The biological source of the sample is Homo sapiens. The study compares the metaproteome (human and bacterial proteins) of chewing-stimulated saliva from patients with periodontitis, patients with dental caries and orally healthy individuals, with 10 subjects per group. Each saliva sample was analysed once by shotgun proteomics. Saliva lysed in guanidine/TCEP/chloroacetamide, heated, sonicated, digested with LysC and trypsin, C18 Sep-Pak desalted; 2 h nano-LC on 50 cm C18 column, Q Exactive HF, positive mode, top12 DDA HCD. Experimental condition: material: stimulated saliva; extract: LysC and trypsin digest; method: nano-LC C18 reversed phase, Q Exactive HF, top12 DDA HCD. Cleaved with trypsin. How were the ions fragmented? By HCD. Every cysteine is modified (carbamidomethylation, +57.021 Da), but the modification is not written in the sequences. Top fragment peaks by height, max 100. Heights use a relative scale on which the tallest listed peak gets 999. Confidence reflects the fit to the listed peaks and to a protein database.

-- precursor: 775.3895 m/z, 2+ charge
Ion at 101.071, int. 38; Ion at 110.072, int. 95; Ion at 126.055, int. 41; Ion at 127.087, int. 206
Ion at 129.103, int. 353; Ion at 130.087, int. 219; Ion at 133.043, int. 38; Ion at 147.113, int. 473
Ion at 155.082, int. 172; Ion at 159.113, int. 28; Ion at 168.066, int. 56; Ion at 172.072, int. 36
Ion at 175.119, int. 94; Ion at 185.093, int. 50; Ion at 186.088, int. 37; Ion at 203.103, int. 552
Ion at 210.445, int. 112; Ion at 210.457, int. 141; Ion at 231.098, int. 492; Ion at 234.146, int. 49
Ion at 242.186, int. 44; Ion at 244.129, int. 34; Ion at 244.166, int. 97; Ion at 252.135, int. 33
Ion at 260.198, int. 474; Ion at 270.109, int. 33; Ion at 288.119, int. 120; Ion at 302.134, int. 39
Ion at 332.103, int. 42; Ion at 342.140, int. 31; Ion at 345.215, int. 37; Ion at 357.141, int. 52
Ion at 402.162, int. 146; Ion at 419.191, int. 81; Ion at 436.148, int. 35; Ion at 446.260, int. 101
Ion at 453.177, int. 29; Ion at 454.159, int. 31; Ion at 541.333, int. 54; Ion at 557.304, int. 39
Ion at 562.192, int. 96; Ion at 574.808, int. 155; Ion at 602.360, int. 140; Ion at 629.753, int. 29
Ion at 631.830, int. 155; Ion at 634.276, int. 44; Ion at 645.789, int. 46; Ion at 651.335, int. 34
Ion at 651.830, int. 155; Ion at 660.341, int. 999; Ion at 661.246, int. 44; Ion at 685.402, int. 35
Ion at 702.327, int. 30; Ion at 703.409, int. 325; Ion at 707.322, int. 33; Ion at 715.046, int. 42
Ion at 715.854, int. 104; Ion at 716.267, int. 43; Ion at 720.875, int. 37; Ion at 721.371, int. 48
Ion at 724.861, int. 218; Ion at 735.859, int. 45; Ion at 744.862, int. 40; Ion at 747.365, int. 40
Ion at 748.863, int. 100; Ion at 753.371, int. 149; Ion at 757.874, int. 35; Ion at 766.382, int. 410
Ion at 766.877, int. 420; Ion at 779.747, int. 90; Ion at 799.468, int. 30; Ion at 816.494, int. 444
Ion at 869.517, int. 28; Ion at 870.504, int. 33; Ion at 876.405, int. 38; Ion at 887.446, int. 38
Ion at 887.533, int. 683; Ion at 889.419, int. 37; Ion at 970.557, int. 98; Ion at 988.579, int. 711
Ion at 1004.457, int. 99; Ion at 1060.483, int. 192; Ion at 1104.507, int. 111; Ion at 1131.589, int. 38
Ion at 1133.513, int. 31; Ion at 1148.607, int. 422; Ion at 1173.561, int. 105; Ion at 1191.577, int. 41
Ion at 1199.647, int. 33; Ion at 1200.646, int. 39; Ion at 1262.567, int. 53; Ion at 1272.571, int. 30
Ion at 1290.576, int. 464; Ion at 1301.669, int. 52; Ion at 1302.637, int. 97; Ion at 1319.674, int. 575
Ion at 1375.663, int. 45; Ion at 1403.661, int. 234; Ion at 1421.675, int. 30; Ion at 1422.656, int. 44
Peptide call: TEGNCTALTRGELK [very strong]
Molecular formula: C62H108N20O24S
Intensity explained: 76%
Protein's organism: Homo sapiens
Measured neutral mass: 1548.764 Da
Interpreted peaks: 147.113 -> y1, 260.198 -> y2, 446.260 -> y4, 602.360 -> y5, 703.409 -> y6, 816.494 -> y7, 887.533 -> y8, 988.579 -> y9, 1148.607 -> y10, 574.808 -> y10++, 631.830 -> y11++, 1319.674 -> y12, 660.341 -> y12++, 724.861 -> y13++, 231.098 -> b2, 288.119 -> b3, 402.162 -> b4, 562.192 -> b5, 1104.507 -> b10, 1290.576 -> b12, 645.789 -> b12++, 1403.661 -> b13, 702.327 -> b13++, 129.103 -> y1-H2O, 130.087 -> y1-NH3, 242.186 -> y2-H2O, 685.402 -> y6-H2O, 799.468 -> y7-NH3, 869.517 -> y8-H2O, 870.504 -> y8-NH3, 1131.589 -> y10-NH3, 1301.669 -> y12-H2O, 1302.637 -> y12-NH3, 651.335 -> y12-H2O++, 651.830 -> y12-NH3++, 715.854 -> y13-H2O++, 270.109 -> b3-H2O, 716.267 -> b7-H2O, 1272.571 -> b12-H2O, 203.103 -> a2, 1375.663 -> a13, 766.382 -> prec-H2O++, 766.877 -> prec-NH3++, 172.072 -> internal GN, 332.103 -> internal GNC, 133.043 -> imm C(cam)